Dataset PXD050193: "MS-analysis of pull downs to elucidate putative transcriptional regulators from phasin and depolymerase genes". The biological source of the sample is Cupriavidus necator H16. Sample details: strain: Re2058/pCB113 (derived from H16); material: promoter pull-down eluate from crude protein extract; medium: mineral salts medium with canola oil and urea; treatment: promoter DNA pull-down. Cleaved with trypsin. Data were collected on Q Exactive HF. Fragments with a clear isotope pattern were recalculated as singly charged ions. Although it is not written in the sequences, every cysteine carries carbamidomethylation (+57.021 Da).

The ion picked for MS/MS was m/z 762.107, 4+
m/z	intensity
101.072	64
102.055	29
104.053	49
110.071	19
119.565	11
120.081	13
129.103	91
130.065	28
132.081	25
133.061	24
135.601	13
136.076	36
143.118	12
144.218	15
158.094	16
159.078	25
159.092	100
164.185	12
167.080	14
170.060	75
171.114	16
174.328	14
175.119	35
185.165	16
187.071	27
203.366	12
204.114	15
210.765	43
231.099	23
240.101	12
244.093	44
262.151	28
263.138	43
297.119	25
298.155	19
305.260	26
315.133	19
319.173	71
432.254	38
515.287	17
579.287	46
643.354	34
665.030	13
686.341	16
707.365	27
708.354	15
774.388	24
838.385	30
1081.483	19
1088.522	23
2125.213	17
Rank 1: KWQDQSGQDKYSTEIVADQMQM(+15.99)LGSR (moderate); else KWQDQSGQDKYSTEIVADQM(+15.99)QMLGSR (very weak)
The site of the modification is ambiguous.
Observed mass: 3044.399 Da
Ions assigned, assuming the first: 175.119 [y1], 262.151 [y2], 319.173 [y3], 432.254 [y4], 579.287 [y5], 838.385 [y7], 1081.483 [y9], 158.094 [b2(2+)], 643.354 [y6-CH4SO], 774.388 [y7-CH4SO], 298.155 [b2-NH3], 101.072 [Imm-Q], 102.055 [Imm-E], 104.053 [Imm-M], 136.076 [Imm-Y], 159.092 [Imm-W]